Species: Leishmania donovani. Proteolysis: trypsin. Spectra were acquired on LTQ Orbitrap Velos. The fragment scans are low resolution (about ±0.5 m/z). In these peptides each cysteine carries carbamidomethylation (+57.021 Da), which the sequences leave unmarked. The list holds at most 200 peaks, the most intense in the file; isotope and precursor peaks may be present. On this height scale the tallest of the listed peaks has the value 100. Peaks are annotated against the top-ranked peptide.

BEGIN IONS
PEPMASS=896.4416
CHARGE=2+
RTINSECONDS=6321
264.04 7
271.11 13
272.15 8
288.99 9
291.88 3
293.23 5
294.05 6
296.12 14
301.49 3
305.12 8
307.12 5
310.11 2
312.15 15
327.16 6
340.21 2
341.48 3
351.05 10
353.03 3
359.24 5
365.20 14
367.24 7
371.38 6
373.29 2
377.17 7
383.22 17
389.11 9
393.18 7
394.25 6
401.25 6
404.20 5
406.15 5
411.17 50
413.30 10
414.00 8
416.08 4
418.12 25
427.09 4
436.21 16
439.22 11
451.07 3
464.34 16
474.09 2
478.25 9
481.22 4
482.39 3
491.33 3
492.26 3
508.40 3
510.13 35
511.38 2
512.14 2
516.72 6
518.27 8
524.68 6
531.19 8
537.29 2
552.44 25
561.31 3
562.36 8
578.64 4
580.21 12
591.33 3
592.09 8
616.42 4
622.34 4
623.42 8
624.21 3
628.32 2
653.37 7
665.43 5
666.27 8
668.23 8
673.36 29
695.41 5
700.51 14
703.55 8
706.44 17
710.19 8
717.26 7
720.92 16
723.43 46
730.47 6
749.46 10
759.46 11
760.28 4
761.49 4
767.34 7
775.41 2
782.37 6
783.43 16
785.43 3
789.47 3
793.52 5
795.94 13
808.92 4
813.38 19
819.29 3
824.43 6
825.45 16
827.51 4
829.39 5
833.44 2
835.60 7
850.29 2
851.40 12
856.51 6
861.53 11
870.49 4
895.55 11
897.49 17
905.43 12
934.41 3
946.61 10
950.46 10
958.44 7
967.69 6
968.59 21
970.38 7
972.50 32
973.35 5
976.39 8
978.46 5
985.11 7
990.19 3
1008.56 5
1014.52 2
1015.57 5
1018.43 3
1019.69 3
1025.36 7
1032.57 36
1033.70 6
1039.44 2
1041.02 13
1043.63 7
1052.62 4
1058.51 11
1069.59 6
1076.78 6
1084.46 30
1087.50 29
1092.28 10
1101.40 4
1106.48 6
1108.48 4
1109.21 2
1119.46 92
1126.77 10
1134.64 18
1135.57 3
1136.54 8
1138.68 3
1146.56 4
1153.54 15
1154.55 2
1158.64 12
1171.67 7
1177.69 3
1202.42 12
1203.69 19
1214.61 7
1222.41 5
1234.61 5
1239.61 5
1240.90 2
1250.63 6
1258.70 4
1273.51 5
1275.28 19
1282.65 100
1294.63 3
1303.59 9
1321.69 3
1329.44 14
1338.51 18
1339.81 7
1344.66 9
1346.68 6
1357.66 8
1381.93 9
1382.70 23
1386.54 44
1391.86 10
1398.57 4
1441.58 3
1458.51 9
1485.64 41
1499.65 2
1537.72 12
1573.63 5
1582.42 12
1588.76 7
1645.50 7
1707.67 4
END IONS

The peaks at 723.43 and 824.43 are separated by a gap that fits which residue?
Difference 101.00, in line with threonine (T) (residue mass 101.05).

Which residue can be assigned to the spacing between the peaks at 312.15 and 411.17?
The distance between the peaks is 99.02, which fits the residue mass of valine (V), 99.07.

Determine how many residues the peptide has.
It has 16 residues.

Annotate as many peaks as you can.
307.12 y2+, 436.21 y3+, 622.34 y5+, 723.43 y6+, 824.43 y7+, 1032.57 y9+, 1119.46 y10+, 1282.65 y11+, 312.15 b3+, 411.17 b4+, 510.13 b5+, 673.36 b6+, 968.59 b9+, 1069.59 b10+, 1485.64 b14+, 418.12 y3-H2O+, 518.27 y4-NH3+, 1014.52 y9-H2O+, 393.18 b4-H2O+, 492.26 b5-H2O+, 950.46 b9-H2O+, 1052.62 b10-NH3+, 1153.54 b11-NH3+, 1239.61 b12-H2O+, 383.22 a4+, 1033.70 y9+ isotope, 1154.55 b11-NH3+ isotope

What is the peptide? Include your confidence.
1) (pyro)-QVTVVYSHATTSVECK	near certain, 99%